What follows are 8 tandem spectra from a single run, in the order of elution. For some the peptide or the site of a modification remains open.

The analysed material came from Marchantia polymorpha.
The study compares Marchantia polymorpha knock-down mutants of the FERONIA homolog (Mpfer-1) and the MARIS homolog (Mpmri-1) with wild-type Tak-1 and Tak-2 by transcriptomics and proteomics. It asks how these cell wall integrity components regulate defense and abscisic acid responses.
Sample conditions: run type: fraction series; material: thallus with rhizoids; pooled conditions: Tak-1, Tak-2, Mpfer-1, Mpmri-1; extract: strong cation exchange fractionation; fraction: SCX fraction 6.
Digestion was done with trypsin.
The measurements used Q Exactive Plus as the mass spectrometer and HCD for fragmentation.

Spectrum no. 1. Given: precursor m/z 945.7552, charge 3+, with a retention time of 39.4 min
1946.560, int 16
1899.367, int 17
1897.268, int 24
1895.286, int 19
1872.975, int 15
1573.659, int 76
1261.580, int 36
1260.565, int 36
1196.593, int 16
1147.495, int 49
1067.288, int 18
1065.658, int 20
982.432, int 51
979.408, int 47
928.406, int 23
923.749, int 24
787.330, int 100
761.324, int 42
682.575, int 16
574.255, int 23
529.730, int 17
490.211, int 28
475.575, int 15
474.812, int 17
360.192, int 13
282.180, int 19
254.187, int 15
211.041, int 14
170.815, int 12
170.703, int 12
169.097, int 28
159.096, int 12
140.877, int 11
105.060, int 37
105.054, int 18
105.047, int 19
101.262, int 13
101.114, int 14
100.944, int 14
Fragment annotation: y7 at 761.324 | y15 at 1573.659 | y15 2+ at 787.330 | b8 at 979.408 | b8 2+ at 490.211 | b10 +PA at 1147.495 | b10 2+ at 574.255 | b11 +I at 1260.565 | b9-H2O 2+ at 529.730 | parent-CH4SO 3+ at 923.749 | int PA at 169.097 | int PAI at 282.180
Best candidate: RM(ox)ESETQTPAIPSTSESSHPDADSEK isolated at M+2 (60%); else something unlisted (40%)
Neutral mass: 2834.244 Da (M+2 peak)

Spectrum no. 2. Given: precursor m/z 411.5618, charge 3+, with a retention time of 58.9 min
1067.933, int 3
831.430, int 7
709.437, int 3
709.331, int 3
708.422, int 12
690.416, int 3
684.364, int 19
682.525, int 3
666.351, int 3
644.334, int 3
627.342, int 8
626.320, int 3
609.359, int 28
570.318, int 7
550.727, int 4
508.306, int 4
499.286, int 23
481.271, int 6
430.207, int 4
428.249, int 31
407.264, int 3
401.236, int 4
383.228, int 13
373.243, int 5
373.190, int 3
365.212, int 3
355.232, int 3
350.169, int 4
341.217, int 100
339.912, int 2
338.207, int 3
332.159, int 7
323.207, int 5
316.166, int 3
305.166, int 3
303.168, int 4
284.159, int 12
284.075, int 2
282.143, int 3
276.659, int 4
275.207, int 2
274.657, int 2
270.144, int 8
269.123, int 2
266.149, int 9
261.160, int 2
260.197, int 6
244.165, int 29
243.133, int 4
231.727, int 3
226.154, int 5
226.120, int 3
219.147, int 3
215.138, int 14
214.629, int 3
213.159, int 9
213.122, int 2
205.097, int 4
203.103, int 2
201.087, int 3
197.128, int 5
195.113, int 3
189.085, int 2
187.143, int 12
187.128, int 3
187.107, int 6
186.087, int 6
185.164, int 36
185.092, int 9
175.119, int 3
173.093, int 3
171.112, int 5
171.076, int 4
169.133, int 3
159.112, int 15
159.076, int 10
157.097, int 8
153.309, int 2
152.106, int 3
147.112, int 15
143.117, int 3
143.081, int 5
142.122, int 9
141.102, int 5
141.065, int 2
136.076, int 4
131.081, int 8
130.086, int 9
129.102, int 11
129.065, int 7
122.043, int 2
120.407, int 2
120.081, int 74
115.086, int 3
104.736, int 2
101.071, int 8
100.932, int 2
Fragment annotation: y1 +K at 147.112 | y2 +P at 244.165 | y3 +P at 341.217 | y3 2+ at 171.112 | y4 +S at 428.249 | y4 2+ at 214.629 | y5 +A at 499.286 | y6 +A at 570.318 | y7 +G at 627.342 | y8 +G at 684.364 | y9 +F at 831.430 | b2 +LT at 215.138 | b4 +SV at 401.236 | y1-H2O at 129.102 | y1-NH3 at 130.086 | y2-H2O at 226.154 | y3-H2O at 323.207 | y5-H2O at 481.271 | y6-H2O 2+ at 276.659 | y7-H2O 2+ at 305.166 | y8-H2O at 666.351 | b2-H2O at 197.128 | b3-H2O at 284.159 | b4-H2O at 383.228 | b7-H2O at 644.334 | a2 at 187.143 | a4 at 373.243 | int GA-CO at 101.071 | int AA-CO at 115.086 | int GA at 129.065 | int AS-CO at 131.081 | int AS-H2O at 141.065 | int AA at 143.081 | int SP-CO at 157.097 | int AS at 159.076 | int SV-CO at 159.112 | int TS-H2O at 171.076 | int SP at 185.092 | int GGA at 186.087 | int SV at 187.107 | int TS at 189.085 | int PP at 195.113 | int FG at 205.097 | int SPP at 282.143 | F immonium at 120.081
Best candidate: LTSVFGGAASPPK isolated at M+1 (99%)
Calculated monoisotopic mass: 1230.6608 Da; Neutral mass: 1231.664 Da (M+1 peak); Order not fixed by the main ion series: L1-T2, S3-V4

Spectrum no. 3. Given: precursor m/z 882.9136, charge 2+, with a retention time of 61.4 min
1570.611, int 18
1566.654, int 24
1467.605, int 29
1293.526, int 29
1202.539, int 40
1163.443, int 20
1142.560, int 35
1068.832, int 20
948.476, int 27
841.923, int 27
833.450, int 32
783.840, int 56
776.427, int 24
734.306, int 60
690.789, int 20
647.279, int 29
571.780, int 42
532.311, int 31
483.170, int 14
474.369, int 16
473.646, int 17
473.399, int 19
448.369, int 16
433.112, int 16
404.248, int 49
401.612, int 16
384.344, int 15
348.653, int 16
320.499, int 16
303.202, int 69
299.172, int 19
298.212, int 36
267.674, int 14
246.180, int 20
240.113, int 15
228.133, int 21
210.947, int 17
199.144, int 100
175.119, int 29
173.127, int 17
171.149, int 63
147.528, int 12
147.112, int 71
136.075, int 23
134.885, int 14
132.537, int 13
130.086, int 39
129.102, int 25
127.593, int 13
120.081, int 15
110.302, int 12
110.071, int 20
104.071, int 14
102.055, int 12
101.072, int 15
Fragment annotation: y1 +K at 147.112 | y2 +V at 246.180 | y3 +G at 303.202 | y4 +T at 404.248 | y6 +GA at 532.311 | y8 +PF at 776.427 | y9 +G at 833.450 | y10 +D at 948.476 | y12 +GH at 1142.560 | y12 2+ at 571.780 | y13 2+ +C(triox) at 647.279 | y14 2+ +S at 690.789 | y15 +S at 1467.605 | y15 2+ at 734.306 | y16 2+ +V at 783.840 | b2 +VV at 199.144 | b3 +V at 298.212 | y1-H2O at 129.102 | y1-NH3 at 130.086 | a2 at 171.149 | int SC(triox)GH at 433.112 | H immonium at 110.071 | F immonium at 120.081
Best candidate: VVVSSC(triox)GHDGPFGATGVK (90%)
Calculated monoisotopic mass: 1763.8148 Da; Neutral mass: 1763.813 Da; Order not fixed by the main ion series: G7-H8, P11-F12, G13-A14

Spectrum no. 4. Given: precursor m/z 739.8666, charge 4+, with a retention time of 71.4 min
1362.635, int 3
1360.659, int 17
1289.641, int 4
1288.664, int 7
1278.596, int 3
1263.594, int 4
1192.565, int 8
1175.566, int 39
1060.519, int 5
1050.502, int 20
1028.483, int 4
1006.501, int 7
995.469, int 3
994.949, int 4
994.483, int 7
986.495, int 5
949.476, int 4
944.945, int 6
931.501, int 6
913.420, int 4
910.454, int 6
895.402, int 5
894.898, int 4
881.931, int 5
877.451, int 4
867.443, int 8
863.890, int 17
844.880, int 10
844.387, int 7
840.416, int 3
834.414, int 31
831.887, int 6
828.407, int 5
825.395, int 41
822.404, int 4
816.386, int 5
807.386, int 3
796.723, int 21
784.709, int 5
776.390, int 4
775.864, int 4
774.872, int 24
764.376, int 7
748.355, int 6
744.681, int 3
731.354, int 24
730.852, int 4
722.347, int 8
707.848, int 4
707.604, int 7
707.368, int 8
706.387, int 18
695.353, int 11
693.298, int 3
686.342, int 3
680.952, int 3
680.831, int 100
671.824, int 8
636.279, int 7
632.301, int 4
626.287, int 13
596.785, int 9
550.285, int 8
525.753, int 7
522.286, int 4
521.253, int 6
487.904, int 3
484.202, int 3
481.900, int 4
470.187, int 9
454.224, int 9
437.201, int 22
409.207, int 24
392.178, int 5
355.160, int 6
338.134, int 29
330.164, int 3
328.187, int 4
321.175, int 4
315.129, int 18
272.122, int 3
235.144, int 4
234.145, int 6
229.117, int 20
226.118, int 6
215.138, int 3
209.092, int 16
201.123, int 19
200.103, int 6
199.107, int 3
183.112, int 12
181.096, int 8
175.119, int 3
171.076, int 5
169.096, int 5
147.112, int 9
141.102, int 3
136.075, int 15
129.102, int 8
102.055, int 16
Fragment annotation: y1 +K at 147.112 | y2 +S at 234.145 | y3 +S at 321.175 | y5 +EA at 521.253 | y6 +D at 636.279 | y7 +K at 764.376 | y8 +I at 877.451 | y9 +E at 1006.501 | y11 +GE at 1192.565 | y11 2+ at 596.785 | y12 +A at 1263.594 | y12 2+ at 632.301 | y13 +P at 1360.659 | y13 2+ at 680.831 | y13 3+ at 454.224 | y14 2+ +T at 731.354 | y14 3+ at 487.904 | y15 2+ +S at 774.872 | y16 2+ +T at 825.395 | y17 2+ +I at 881.931 | y21 3+ at 744.681 | y22 3+ +R at 796.723 | y23 3+ +I at 834.414 | y24 3+ +V at 867.443 | y25 3+ +E at 910.454 | y1-H2O at 129.102 | y13-H2O 2+ at 671.824 | y14-H2O 2+ at 722.347 | y16-H2O 2+ at 816.386 | y19-H2O 2+ at 994.949 | y19-NH3 2+ at 995.469 | b2-H2O at 209.092 | b3-H2O at 338.134 | b4-H2O at 437.201 | b5-H2O at 550.285 | b6-H2O at 706.387 | b6-NH3 at 707.368 | b8-H2O at 931.501 | b10-H2O at 1175.566 | b11-H2O at 1288.664 | b11-NH3 at 1289.641 | b12-H2O 2+ at 695.353 | a1 at 102.055 | a2 at 199.107 | int PA-CO at 141.102 | int PA at 169.096 | int EV-CO at 201.123 | int IT at 215.138 | int PQ at 226.118 | int EV at 229.117 | int DIT at 330.164 | int PQE at 355.160 | int PQED at 470.187 | int PAGEE at 484.202
Best candidate: EPEVIRPQEDITSTPAGEEIKDEASSK isolated at M+1 (99%)
Calculated monoisotopic mass: 2954.4357 Da; Neutral mass: 2955.437 Da (M+1 peak); Order not fixed by the main ion series: E1-P2, P7-D10, G17-E18, E23-A24

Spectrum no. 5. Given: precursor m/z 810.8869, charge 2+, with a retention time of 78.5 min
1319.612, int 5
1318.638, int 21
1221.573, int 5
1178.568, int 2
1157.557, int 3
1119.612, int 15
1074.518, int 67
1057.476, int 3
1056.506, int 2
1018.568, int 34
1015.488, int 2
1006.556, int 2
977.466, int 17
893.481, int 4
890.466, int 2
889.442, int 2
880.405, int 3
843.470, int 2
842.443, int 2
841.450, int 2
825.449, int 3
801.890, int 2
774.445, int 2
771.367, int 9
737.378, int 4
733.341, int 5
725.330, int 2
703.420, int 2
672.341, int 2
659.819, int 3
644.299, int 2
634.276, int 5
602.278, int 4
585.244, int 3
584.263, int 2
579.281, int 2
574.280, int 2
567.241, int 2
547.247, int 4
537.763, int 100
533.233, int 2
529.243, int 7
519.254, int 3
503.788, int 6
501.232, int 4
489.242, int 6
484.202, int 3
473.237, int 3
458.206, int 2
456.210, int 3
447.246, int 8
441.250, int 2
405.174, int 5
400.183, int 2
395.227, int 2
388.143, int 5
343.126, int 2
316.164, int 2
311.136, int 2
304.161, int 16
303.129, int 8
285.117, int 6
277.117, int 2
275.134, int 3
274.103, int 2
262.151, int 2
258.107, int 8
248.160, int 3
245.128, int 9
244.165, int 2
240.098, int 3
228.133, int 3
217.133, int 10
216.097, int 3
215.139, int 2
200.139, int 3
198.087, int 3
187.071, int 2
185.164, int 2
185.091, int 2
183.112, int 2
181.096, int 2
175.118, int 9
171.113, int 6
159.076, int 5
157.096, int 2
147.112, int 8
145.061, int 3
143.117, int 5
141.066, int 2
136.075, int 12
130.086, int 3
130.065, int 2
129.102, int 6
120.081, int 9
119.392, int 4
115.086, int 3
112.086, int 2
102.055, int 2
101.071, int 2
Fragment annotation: y1 +R at 175.118 | y2 +E at 304.161 | y4 +ND at 533.233 | y5 +T at 634.276 | y6 +V at 733.341 | y7 +F at 880.405 | y8 +P at 977.466 | y8 2+ at 489.242 | y9 +P at 1074.518 | y9 2+ at 537.763 | y10 +F at 1221.573 | y11 +P at 1318.638 | y11 2+ at 659.819 | b2 +AS at 159.076 | b3 +G at 216.097 | b4 +S at 303.129 | b5 +P at 400.183 | b6 +F at 547.247 | b7 +P at 644.299 | y9-H2O at 1056.506 | b2-H2O at 141.066 | b3-H2O at 198.087 | b4-H2O at 285.117 | b6-H2O at 529.243 | a4 at 275.134 | a6 at 519.254 | int SG at 145.061 | int SP-CO at 157.096 | int SP at 185.091 | int PF-CO at 217.133 | int PF at 245.128 | int PPFV at 441.250 | E immonium at 102.055 | R-NH3 immonium at 112.086 | F immonium at 120.081
Best candidate: ASGSPFPPFVTNDER (99%)
Calculated monoisotopic mass: 1619.7580 Da; Neutral mass: 1619.759 Da; Order not fixed by the main ion series: A1-S2, N12-D13

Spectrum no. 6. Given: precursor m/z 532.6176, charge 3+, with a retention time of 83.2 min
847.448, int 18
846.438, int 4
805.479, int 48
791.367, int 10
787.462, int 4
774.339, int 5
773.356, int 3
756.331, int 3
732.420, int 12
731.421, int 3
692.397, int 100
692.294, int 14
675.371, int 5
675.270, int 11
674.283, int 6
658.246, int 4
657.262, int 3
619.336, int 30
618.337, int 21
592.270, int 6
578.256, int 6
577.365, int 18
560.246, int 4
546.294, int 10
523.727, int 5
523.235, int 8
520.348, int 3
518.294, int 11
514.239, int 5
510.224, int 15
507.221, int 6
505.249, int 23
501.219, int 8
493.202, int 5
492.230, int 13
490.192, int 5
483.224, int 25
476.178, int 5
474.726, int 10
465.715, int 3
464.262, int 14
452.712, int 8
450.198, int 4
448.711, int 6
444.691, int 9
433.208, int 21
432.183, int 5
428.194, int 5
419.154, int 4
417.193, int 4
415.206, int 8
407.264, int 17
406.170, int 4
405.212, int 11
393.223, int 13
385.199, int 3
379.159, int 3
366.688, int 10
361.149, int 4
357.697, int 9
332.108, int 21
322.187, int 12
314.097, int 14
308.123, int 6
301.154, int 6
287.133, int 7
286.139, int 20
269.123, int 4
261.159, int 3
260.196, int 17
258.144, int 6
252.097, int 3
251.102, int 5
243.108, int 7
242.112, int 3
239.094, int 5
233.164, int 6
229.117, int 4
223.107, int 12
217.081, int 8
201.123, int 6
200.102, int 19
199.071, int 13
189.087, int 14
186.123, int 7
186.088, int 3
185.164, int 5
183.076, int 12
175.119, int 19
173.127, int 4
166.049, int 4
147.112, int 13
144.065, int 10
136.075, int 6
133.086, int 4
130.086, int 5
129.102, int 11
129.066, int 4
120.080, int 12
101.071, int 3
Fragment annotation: y1 +K at 147.112 | y2 +L at 260.196 | y3 +F at 407.264 | y4 +L at 520.348 | y5 +G at 577.365 | y6 +N(deam) at 692.397 | y7 +I at 805.479 | b2 +AQ at 200.102 | b3 +S at 287.133 | b4 +Y at 450.198 | b5 +G at 507.221 | b6 +A at 578.256 | b7 +N at 692.294 | b8 +V at 791.367 | y1-H2O at 129.102 | y1-NH3 at 130.086 | y6-NH3 at 675.371 | b2-NH3 at 183.076 | b3-H2O at 269.123 | b4-H2O at 432.183 | b5-NH3 at 490.192 | b6-H2O at 560.246 | b7-H2O at 674.283 | b7-NH3 at 675.270 | b8-H2O at 773.356 | b8-NH3 at 774.339 | int GAN at 243.108 | int IN(deam)G at 286.139 | int SYG at 308.123 | int QSY-H2O at 361.149 | int QSY at 379.159 | int YGAN at 406.170 | int N(deam)GLF at 433.208 | Q immonium at 101.071 | F immonium at 120.080 | Y immonium at 136.075
Best candidate: AQSYGANVIN(deam)GLFLK (99%)
Calculated monoisotopic mass: 1594.8355 Da; Neutral mass: 1594.831 Da; Order not fixed by the main ion series: A1-Q2

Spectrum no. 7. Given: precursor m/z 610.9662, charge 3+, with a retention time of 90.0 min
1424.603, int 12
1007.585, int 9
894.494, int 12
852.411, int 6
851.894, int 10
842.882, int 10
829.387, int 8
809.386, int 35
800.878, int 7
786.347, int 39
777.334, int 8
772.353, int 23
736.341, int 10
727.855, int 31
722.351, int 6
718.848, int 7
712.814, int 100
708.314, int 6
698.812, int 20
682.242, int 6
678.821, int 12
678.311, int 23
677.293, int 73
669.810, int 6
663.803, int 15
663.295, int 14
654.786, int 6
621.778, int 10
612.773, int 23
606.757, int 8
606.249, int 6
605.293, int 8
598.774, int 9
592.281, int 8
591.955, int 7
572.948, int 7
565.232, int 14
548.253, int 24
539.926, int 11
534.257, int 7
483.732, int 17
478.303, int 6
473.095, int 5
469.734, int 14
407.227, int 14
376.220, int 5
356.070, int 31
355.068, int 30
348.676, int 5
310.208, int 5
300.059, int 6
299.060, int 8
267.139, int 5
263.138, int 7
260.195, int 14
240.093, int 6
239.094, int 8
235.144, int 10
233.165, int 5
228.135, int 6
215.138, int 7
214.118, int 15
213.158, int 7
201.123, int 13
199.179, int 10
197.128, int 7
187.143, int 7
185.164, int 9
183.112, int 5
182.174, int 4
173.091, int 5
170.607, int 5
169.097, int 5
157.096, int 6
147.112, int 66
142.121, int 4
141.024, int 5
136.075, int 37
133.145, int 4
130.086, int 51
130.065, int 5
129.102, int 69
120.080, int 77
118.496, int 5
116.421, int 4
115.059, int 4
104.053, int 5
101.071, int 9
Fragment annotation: y1 +K at 147.112 | y2 +L at 260.195 | y4 +AF at 478.303 | y9 2+ at 565.232 | y10 2+ +L at 621.778 | y11 2+ +I at 678.311 | y12 2+ +V at 727.855 | y13 2+ +Y at 809.386 | y13 3+ at 539.926 | y14 3+ +V at 572.948 | y15 3+ +G at 591.955 | b3 +GGV at 214.118 | b13 at 1424.603 | y1-H2O at 129.102 | y1-NH3 at 130.086 | y10-H2O 2+ at 612.773 | y11-NH3 2+ at 669.810 | y12-H2O 2+ at 718.848 | y13-NH3 2+ at 800.878 | parent-NH3 3+ at 605.293 | int YVI at 376.220 | F immonium at 120.080 | Y immonium at 136.075
Best candidate: GGVYVILPEEEEAFLK and a calcium ion in place of two protons (+37.947 Da), position not fixed by the fragments (90%)
Neutral mass: 1829.877 Da

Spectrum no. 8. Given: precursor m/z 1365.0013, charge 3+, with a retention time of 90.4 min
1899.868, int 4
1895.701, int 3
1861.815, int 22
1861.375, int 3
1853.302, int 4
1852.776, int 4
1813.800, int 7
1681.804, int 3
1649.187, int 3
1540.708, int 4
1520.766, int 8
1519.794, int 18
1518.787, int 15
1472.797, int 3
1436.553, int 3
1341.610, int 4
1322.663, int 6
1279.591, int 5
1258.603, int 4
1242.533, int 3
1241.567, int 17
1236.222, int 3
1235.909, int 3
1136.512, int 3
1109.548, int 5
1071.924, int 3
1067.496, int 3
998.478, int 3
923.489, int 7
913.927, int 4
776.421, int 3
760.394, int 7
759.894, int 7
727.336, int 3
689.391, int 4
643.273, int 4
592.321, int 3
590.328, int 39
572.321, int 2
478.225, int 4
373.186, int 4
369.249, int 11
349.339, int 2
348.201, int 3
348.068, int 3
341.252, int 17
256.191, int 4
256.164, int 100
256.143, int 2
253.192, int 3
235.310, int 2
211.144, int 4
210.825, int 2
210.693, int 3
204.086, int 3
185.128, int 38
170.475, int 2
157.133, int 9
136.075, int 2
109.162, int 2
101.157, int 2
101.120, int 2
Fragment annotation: y5 at 590.328 | y6 +V at 689.391 | y7 +S at 776.421 | y8 +F at 923.489 | y10 +AD at 1109.548 | y13 +GGV at 1322.663 | y15 +PV at 1518.787 | y15 2+ at 759.894 | y35 2+ at 1861.375 | b2 +IA at 185.128 | b3 +A at 256.164 | b4 +L at 369.249 | b14 at 1341.610 | a2 at 157.133 | a4 at 341.252 | int LP at 211.144 | int PFQ at 373.186 | int YKDA at 478.225 | Y immonium at 136.075 | y15 2+ isotope at 760.394 | y15 isotope at 1519.794
Best candidate: IAALPSGNATDSNEAYLDQYKDAYPVGGVADFSVPFQAK isolated at M+3 (70%); else IAALPSGNATDSNEAYLDQ(deam)YKDAYPVGGVADFSVPFQAK isolated at M+2 (15%); else IAALPSGNATDSN(deam)EAYLDQYKDAYPVGGVADFSVPFQAK isolated at M+2 (5%)
Neutral mass: 4091.982 Da (M+3 peak)